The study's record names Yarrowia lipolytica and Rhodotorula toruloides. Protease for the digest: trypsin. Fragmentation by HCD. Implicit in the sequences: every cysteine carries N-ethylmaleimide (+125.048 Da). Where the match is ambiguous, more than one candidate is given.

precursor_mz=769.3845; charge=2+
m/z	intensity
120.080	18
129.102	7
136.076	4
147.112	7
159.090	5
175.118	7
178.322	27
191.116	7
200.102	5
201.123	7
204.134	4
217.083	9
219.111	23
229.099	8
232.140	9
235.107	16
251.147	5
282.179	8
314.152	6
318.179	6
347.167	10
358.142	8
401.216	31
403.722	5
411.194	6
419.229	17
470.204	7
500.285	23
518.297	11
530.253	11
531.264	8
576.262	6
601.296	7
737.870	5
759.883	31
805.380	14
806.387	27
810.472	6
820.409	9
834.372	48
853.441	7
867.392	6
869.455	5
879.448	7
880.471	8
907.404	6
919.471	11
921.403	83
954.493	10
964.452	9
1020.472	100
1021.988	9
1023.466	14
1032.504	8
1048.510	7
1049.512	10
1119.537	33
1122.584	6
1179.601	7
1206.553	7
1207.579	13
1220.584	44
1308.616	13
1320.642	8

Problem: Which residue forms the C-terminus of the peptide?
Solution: Arginine, i.e. R.

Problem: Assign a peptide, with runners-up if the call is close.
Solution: FAVTVVSPQFDDGR
Conf.: 99%

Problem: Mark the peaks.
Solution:
120.080 imm. F
175.118 y1
191.116 a2
201.123 int. VT
219.111 b2
232.140 y2
318.179 b3
347.167 y3
401.216 b4-H2O
419.229 b4
500.285 b5-H2O
518.297 b5
834.372 y7
921.403 y8
1020.472 y9
1119.537 y10
1220.584 y11

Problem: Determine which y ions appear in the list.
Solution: y1, y2, y3, y7, y8, y9, y10 and y11.

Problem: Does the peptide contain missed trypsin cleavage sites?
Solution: None present.

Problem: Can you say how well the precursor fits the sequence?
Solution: Calculated m/z 769.3859 implies an error of -1.8 ppm.